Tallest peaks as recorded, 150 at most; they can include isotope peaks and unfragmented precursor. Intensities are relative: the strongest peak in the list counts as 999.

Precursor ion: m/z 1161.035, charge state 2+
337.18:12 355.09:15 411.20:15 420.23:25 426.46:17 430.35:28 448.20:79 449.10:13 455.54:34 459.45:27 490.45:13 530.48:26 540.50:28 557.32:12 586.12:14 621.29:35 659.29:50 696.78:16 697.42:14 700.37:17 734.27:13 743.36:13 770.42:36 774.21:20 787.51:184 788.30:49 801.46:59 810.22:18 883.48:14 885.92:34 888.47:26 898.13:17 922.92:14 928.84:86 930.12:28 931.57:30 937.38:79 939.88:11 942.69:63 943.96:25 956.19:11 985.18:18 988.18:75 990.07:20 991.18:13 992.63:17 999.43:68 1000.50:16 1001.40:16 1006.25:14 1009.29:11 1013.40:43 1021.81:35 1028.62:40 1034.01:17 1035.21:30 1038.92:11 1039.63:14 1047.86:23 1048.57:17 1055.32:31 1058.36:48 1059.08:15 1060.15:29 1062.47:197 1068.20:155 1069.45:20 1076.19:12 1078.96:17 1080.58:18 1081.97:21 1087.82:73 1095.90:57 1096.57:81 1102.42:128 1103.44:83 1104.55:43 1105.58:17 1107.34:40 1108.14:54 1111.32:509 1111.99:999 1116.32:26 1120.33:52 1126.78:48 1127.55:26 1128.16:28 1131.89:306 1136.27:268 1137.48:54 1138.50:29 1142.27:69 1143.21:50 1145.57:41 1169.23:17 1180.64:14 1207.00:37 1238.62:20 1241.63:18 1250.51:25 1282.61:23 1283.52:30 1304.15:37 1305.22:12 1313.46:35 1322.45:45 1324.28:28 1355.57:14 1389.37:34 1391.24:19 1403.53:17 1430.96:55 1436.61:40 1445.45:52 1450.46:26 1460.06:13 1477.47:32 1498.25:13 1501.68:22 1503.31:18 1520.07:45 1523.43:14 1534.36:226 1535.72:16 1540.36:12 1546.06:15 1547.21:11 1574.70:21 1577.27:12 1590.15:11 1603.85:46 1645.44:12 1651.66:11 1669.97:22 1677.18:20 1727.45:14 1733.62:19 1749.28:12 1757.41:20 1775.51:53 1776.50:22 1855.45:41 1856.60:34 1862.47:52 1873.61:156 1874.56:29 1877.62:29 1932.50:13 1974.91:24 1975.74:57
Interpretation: (-17.03)-QHAQPNQPDS(+79.97)PQETQIIQAK, 98%
PTMs: cyclisation to pyroglutamate on the N-terminus and phosphorylation on S10
Theoretical neutral mass: 2320.0485 Da
Share of listed intensity explained: 35%
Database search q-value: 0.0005
Species: Mus musculus
Precursor neutral mass: 2320.055 Da
Order not shown by the fragments: Q1-Q4, P5-N6, P8-D9, S10-E13, T14-I16, Q18-K20
Peak annotations:
  1111.99 parent-H3PO4(2+)
  1534.36 y13
  787.51 b7
  1873.61 y16
  1068.20 b10-H3PO4
  928.84 y16-H2O(2+) or y16-NH3(2+)
  1096.57 y19-H2O(2+)
  937.38 y16(2+)
  448.20 b4
  999.43 b9
  801.46 y7
  1975.74 b17
  659.29 b6
  1436.61 y13-H3PO4
  770.42 b7-NH3
  1874.56 y16 iso1
  459.45 y4
  420.23 a4
  1974.91 y18-H3PO4
  1000.50 b9 iso1
  449.10 b4 iso1
  1651.66 b15-H3PO4

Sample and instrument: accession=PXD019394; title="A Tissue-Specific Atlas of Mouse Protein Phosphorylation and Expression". Species: Mus musculus. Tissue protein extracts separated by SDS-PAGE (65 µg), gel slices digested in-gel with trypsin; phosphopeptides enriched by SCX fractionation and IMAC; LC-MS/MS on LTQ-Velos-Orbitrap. The sample: run type: fraction series; material: testis; extract: phosphopeptides, SCX-IMAC enrichment; fraction: 10. Protein digestion was performed with trypsin. Fragmentation method: CID. Fragment tolerance: 0.5 m/z.